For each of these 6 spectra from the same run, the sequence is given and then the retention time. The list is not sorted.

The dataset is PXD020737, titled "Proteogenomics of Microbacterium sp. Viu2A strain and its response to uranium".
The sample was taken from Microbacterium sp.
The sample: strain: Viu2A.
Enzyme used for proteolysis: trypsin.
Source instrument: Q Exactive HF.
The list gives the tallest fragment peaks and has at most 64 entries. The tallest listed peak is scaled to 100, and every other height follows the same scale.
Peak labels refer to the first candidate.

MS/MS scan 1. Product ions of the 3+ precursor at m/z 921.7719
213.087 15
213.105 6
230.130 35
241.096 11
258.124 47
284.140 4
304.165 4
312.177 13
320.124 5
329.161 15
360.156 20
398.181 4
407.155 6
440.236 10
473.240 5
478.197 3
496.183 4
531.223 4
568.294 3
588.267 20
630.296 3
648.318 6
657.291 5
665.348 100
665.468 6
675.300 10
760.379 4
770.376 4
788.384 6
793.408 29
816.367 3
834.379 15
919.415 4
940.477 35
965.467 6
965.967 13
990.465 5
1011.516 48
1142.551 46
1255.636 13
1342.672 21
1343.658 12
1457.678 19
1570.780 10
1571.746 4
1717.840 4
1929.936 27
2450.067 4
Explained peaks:
213.09,internal-PD
230.13,a2
258.12,b2
304.17,internal-FGV
312.18,y2
320.12,internal-DFG
329.16,b3
360.16,internal-PDF
398.18,b4-H2O
407.16,internal-SDFG
440.24,y3
473.24,internal-PDFL
531.22,b5
568.29,y4
588.27,internal-PDFLD
648.32,y5-NH3
665.35,y5
675.30,internal-PDFLDS
793.41,y6
816.37,b8-H2O
834.38,b8
940.48,y7
965.47,y16++
965.97,y16++ isotope
1011.52,y8
1142.55,y9
1255.64,y10
1342.67,y11
1457.68,y12
1570.78,y13
1717.84,y14
1929.94,y16
Rank 1: WAASDFGVPDFLDSLMAFQPQQHR
Reliability: 99%
tR = 145.6 min

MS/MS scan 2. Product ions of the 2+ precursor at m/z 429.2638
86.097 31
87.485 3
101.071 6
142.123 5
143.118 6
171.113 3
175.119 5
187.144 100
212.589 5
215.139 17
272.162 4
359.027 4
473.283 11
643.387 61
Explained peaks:
86.10,immonium L/I
101.07,immonium Q
143.12,internal-IG-CO
171.11,internal-IG
175.12,y1
187.14,a2
215.14,b2
272.16,b3
473.28,y4
643.39,y6
Rank 1: TIGLGLQR
Reliability: 98%
tR = 50.4 min

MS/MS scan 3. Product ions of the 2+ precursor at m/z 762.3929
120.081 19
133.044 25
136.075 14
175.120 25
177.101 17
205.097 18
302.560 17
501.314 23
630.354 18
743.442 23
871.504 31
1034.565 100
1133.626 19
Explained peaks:
120.08,immonium F
136.08,immonium Y
175.12,y1
177.10,a2
205.10,b2
501.31,y5
630.35,y6
743.44,y7
871.50,y8
1034.57,y9
1133.63,y10
Rank 1: GFGEVYQLEGGIVR
Reliability: 90%
tR = 91.1 min

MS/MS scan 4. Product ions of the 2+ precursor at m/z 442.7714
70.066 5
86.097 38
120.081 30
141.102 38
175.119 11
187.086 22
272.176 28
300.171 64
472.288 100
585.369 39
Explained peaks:
70.07,immonium P
86.10,immonium L/I
175.12,y1
272.18,a2
300.17,b2
472.29,y4
585.37,y5
Rank 1: LWIPVTR
Reliability: 98%
tR = 73.5 min

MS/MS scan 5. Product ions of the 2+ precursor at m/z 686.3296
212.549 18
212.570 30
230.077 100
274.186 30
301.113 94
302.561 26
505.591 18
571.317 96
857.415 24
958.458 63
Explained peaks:
230.08,b2
274.19,y2
301.11,b3
571.32,y5
857.42,y8
958.46,y9
Rank 1: NDALTNGDPAEVR
Reliability: 99%
tR = 39.7 min

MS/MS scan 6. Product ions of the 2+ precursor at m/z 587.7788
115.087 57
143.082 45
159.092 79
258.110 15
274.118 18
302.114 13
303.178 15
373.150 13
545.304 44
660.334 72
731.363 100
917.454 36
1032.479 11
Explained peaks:
115.09,a2
143.08,b2
159.09,immonium W
258.11,b3
274.12,internal-DW-CO
302.11,internal-DW
303.18,y2
373.15,internal-ADW
545.30,y4
660.33,y5
731.36,y6
917.45,y7
1032.48,y8
Rank 1: AADWADIEQR
Reliability: 99%
tR = 59.2 min